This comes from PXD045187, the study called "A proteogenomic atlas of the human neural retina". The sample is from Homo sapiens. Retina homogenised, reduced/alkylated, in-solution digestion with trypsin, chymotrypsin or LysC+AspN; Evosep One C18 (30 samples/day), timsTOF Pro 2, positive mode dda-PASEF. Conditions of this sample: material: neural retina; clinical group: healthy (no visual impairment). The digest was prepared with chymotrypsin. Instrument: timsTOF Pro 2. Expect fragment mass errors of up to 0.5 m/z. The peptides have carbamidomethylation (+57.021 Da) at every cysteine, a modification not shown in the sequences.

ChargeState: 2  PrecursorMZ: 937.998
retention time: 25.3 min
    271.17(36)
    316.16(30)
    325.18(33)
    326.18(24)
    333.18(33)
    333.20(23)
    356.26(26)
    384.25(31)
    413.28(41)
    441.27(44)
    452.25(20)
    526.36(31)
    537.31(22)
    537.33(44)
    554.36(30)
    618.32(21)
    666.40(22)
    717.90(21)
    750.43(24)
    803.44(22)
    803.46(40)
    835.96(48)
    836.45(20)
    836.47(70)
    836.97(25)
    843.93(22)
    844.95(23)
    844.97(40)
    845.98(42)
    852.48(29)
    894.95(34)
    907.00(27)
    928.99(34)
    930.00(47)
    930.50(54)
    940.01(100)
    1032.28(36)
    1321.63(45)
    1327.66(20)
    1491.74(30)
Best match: VGNLGISGTTTKKGDLQW
Match probability: 0.90
Modifications: none
Chemical formula: C82H135N23O27
Calculated monoisotopic mass: 1873.9898 Da
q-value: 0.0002
Protein's organism: Homo sapiens
Precursor neutral mass: 1873.981 Da
Order not shown by the fragments: V1-N3, S7-K13, G14-L16
Assigned peaks: b3 (271.17), y2-NH3 (316.16), y2 (333.18), a4 (356.26), b4 (384.25), a5 (413.28), b5 (441.27), a6 (526.36), b6-NH3 (537.33), b6 (554.36), y5 (618.32), y13²⁺ (717.90), b17²⁺ (835.96), precursor-H2O²⁺ (928.99), y12 (1321.63), y14 (1491.74)